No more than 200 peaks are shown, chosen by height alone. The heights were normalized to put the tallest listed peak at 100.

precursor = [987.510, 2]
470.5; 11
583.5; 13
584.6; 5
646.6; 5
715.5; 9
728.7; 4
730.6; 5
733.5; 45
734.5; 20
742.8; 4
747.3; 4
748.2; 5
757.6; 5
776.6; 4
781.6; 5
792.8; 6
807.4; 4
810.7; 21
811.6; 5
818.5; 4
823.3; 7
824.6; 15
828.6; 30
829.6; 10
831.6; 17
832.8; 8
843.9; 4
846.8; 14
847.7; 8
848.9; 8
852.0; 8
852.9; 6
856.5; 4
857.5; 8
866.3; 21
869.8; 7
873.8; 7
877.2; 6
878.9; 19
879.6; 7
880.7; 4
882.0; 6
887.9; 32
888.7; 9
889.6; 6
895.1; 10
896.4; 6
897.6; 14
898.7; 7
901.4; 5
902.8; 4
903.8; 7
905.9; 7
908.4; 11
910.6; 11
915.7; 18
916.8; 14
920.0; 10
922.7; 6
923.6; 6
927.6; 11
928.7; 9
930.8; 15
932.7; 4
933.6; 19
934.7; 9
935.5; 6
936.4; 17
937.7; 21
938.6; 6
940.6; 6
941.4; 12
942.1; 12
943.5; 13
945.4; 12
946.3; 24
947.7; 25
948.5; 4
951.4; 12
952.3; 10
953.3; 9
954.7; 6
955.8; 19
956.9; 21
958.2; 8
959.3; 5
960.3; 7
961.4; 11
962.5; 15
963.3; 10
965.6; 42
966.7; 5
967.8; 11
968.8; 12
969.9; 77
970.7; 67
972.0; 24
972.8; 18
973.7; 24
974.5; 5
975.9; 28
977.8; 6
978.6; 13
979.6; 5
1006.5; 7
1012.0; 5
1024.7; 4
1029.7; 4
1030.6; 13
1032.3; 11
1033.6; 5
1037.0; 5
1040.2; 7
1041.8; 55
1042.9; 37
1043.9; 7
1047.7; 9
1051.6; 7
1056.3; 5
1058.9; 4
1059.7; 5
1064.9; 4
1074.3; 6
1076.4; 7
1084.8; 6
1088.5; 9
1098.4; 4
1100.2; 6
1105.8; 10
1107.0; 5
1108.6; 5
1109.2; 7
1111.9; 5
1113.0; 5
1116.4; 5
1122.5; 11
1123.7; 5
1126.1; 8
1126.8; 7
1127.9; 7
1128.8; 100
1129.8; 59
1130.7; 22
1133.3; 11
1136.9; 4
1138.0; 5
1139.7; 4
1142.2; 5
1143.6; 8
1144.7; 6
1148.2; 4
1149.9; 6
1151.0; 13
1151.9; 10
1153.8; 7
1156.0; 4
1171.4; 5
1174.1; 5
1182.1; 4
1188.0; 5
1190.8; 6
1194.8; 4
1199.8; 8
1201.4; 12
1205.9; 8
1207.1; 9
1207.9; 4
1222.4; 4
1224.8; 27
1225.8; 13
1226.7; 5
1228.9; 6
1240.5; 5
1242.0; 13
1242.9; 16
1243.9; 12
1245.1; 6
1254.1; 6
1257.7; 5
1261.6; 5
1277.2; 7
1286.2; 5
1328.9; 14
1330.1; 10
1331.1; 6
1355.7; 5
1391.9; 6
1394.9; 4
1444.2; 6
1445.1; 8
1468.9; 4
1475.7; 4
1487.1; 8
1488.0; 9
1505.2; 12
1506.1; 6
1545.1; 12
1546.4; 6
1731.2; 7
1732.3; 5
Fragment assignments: y4 = 470.5; y5 +L = 583.5; y6 +M(+15.99) = 730.6; y7 +T = 831.6; y9 +PI = 1041.8; y10 +S = 1128.8; y11 +I = 1242.0; y12 +S = 1328.9; y14 +TD = 1545.1; y17 2+ +AGT = 887.9; b7 = 646.6; b8 +S = 733.5; b9 +I = 846.8; b10 +S = 933.6; b11 +P = 1030.6; b12 +I = 1143.6; b14 +TM(+15.99) = 1391.9; y8-NH3 = 927.6; y11-NH3 = 1224.8; b8-H2O = 715.5; b9-H2O = 828.6; precursor-H2O 2+ = 978.6; y5 13C = 584.6; b8 13C = 734.5; b9-H2O 13C = 829.6; y7 13C = 832.8; b9 13C = 847.7; b10 13C = 934.7; y9 13C = 1042.9; y10 13C = 1129.8; b12 13C = 1144.7; y11-NH3 13C = 1225.8; y12 13C = 1330.1
Rank 1: TVAGTTDSISPITM(+15.99)LPEPK
P(correct): 99%
Competing matches: nothing close
PTMs: oxidation on M14; Explained intensity: 30%; Bonds covered: 11 of 18; Observed mass: 1973.005 Da; Stretches of unproven order: T1-V2, A3-T5, T6-D7, P16-K19

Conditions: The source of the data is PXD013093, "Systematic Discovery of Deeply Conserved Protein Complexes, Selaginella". In terms of species, the sample is from Selaginella moellendorffii. The digestion used trypsin. The mass spectrometer was Orbitrap Fusion Lumos. Fragment tolerance: 0.5 m/z.